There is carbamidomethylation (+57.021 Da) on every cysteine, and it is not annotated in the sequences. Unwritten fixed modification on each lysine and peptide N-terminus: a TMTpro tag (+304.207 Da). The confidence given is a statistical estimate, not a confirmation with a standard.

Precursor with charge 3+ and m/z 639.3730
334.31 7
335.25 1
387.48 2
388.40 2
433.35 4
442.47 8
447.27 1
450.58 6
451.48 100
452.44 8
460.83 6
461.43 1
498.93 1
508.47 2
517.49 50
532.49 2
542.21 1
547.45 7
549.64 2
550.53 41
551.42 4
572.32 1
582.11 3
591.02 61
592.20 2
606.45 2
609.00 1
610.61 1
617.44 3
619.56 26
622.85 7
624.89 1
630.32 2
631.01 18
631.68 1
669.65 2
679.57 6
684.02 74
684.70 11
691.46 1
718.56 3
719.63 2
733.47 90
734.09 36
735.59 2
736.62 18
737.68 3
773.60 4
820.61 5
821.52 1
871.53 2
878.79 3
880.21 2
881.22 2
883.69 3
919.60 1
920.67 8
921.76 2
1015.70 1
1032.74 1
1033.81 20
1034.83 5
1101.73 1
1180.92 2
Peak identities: y1 = 451.48 | b10²⁺ = 733.47 | b9²⁺ = 684.02 | b7²⁺ = 591.02 | b6²⁺ = 517.49 | y2 = 550.53 | b8²⁺ = 619.56 | b6 = 1033.81 | y4 = 736.62 | y5²⁺ = 442.47 | b5 = 920.67 | y1 iso1 = 452.44 | b2 = 547.45 | b5²⁺ = 460.83 | y3 = 679.57 | b6 iso1 = 1034.83 | y2 iso1 = 551.42 | b4 = 773.60 | y4-H2O = 718.56 | y4 iso1 = 737.68 | b7-H2O²⁺ = 582.11 | y5 = 883.69 | y2-H2O = 532.49 | b5 iso1 = 921.76 | b7 = 1180.92 | y4-H2O iso1 = 719.63
Peptide: EIPEFLFGEVK (confident)
Mods: only the fixed ones; Molecular formula: C79[13C]14H144N14[15N]4O24; Calculated monoisotopic mass: 1915.0952 Da; Mass error: +1.0 ppm; Intensity explained: 79%; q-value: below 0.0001; Species: Homo sapiens; Order taken from the database: E1-I2, P3-E4

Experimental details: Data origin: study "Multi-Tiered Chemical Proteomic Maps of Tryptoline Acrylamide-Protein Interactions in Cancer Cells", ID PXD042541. The specimen is from Homo sapiens. Protease for the digest: trypsin. Fragmentation by CID. Fragment tolerance: 0.5 m/z.